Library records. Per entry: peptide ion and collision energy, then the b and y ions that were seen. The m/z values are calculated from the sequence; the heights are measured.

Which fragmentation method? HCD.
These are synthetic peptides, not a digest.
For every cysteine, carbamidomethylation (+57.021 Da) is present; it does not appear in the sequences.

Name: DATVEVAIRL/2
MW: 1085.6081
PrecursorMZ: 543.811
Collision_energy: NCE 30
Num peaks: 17
132.102 20 y1+
187.071 18 b2+
288.119 27 b3+
288.203 11 y2+
350.721 1 y6++
387.187 4 b4+
400.255 2 y7++
401.287 11 y3+
450.779 1 y8++
472.324 35 y4+
478.264 2 b9++
516.230 3 b5+
571.393 43 y5+
700.435 100 y6+
799.504 35 y7+
900.551 13 y8+
955.521 4 b9+

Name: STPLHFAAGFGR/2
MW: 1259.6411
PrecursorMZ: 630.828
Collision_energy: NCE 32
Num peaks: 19
175.119 4 y1+
189.087 8 b2+
232.140 3 y2+
286.140 4 b3+
379.209 2 y3+
399.224 3 b4+
431.720 100 y8++
436.230 11 y4+
488.262 10 y9++
507.267 16 y5+
536.283 6 b5+
536.788 82 y10++
578.305 47 y6+
587.312 5 y11++
683.351 2 b6+
725.373 61 y7+
862.432 33 y8+
975.516 8 y9+
1072.569 15 y10+

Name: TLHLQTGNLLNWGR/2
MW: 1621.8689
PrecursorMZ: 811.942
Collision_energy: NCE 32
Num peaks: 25
175.119 7 y1+
215.139 2 b2+
232.140 8 y2+
352.198 100 b3+
418.220 7 y3+
465.282 20 b4+
532.263 11 y4+
593.341 13 b5+
603.336 4 b11++
636.346 2 y11++
645.347 9 y5+
694.388 4 b6+
696.375 16 b12++
704.876 72 y12++
758.431 5 y6+
761.418 3 y13++
865.453 3 b8+
872.474 6 y7+
929.495 29 y8+
978.537 3 b9+
1030.543 53 y9+
1158.601 90 y10+
1205.664 3 b11+
1271.686 69 y11+
1408.744 9 y12+

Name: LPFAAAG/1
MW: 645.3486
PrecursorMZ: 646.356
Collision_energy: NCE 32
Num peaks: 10
147.076 12 y2+
211.144 78 b2+
218.114 7 y3+
289.151 8 y4+
358.213 82 b3+
429.250 100 b4+
436.219 5 y5+
500.287 70 b5+
533.272 52 y6+
571.324 33 b6+

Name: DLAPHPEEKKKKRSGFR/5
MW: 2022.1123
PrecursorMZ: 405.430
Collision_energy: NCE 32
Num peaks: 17
175.119 16 y1+
229.118 9 b2+
336.214 3 y8+++
375.722 6 y6++
378.912 10 y9+++
421.926 6 y10+++
439.770 21 y7++
464.941 4 y11+++
466.241 5 y4+
497.291 100 y12+++
503.817 21 y8++
542.978 19 y13+++
567.865 11 y9++
575.329 5 y14+++
632.386 24 y10++
696.907 26 y11++
745.434 36 y12++